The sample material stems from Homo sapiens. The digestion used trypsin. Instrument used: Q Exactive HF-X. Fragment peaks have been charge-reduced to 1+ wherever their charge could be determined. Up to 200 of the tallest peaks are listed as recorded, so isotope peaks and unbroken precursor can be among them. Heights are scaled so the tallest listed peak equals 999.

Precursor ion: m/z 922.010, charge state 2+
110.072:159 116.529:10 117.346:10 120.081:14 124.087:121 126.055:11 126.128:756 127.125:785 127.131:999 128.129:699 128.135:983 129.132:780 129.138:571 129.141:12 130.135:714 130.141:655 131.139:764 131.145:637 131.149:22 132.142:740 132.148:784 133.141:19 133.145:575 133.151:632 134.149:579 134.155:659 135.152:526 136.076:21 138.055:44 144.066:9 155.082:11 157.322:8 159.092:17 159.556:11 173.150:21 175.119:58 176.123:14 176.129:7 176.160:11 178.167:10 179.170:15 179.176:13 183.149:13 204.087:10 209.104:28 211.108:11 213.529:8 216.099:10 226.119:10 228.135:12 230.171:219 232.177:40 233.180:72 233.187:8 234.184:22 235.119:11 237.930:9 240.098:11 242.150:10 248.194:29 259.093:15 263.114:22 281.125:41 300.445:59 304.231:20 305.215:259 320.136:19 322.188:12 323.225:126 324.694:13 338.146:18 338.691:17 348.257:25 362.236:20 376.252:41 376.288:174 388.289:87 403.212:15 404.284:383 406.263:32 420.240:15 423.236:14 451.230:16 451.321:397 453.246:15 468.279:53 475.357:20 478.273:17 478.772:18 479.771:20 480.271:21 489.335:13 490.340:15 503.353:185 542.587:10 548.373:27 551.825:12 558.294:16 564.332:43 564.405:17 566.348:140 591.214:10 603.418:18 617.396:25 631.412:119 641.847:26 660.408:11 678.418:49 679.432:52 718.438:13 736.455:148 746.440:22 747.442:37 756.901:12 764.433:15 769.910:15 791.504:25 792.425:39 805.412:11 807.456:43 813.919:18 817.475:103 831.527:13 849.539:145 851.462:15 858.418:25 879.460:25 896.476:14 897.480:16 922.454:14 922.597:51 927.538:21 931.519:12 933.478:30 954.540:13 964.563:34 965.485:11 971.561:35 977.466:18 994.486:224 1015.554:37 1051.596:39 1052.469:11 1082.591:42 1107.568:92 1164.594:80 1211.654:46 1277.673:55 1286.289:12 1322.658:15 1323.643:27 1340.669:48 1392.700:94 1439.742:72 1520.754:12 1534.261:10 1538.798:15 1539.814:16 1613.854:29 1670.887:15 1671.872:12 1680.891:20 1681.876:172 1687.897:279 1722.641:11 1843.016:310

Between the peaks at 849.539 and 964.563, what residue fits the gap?
For a gap of 115.024, the match is aspartate (D), with residue mass 115.027.

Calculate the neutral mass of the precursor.
1842.005 Da; that is (m/z − 1.00728) times 2.

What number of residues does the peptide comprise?
Peptide length = 11 residues.

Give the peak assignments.
y1+ 451.321
y2+ 566.348
y3+ 679.432
y4+ 736.455
y5+ 849.539
y6+ 964.563
y7+ 1051.596
y9+ 1340.669
y10+ 1439.742
b1+ 404.284
b2+ 503.353
b4+ 792.425
b5+ 879.460
b6+ 994.486
b7+ 1107.568
b8+ 1164.594
b9+ 1277.673
b10+ 1392.700
y4-H2O+ 718.438
y5-H2O+ 831.527
y9-H2O+ 1322.658
y9-NH3+ 1323.643
b6-NH3+ 977.466
a1+ 376.288
a2+ 475.357
a4+ 764.433
a5+ 851.462
parent+ 1843.016
cleaved tag 305.215
reporter 126.128
reporter 127.125
reporter 127.131
reporter 128.129
reporter 128.135
reporter 129.132
reporter 129.138
reporter 129.141
reporter 130.135
reporter 130.141
reporter 131.139
reporter 131.145
reporter 131.149
reporter 132.142
reporter 132.148
reporter 133.141
reporter 133.145
reporter 133.151
reporter 134.149
reporter 134.155
reporter 135.152

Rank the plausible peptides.
[+304.2071]-VVQ[+0.9840]C[+57.0215]SDLGLDK[+304.2071] (prob. 98%)

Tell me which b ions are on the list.
b1, b2, b4, b5, b6, b7, b8, b9 and b10.